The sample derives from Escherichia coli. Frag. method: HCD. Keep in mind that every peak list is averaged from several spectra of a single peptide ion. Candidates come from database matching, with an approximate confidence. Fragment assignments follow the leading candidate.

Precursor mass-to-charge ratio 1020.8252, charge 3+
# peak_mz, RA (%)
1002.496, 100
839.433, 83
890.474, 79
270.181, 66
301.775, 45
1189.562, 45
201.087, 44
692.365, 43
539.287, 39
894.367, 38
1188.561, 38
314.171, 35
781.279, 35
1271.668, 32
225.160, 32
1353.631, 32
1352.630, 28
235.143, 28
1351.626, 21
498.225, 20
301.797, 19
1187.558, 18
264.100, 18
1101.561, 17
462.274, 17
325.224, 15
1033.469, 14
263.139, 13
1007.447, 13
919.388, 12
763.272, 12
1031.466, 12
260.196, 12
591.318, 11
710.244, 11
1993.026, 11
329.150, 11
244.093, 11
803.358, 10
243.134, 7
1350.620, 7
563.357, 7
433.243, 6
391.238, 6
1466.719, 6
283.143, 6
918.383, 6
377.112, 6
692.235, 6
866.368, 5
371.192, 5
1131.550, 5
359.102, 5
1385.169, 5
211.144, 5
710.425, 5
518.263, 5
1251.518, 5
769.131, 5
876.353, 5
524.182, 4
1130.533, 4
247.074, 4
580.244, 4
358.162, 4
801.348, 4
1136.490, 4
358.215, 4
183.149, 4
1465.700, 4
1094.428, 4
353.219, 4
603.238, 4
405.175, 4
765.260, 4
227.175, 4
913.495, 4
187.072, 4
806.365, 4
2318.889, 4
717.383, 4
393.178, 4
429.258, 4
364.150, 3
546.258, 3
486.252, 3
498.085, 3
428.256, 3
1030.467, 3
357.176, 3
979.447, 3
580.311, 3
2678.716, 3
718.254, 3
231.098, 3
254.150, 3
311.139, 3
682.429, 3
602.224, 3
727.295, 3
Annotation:
260.196  y2
270.181  internal GLV
391.238  y3
433.243  internal YGLV
462.274  y4
591.318  y5
692.365  y6
839.433  y7
1002.496  y8
1101.561  y9
1271.668  y11
Best candidate: GLS(+79.97)FGGSLIC(+57.02)PEATRYGLVYFTEAMLK [70%]; GLSFGGS(+79.97)LIC(+57.02)PEATRYGLVYFTEAMLK [15%]; none of these [15%]
The site of the modification is ambiguous.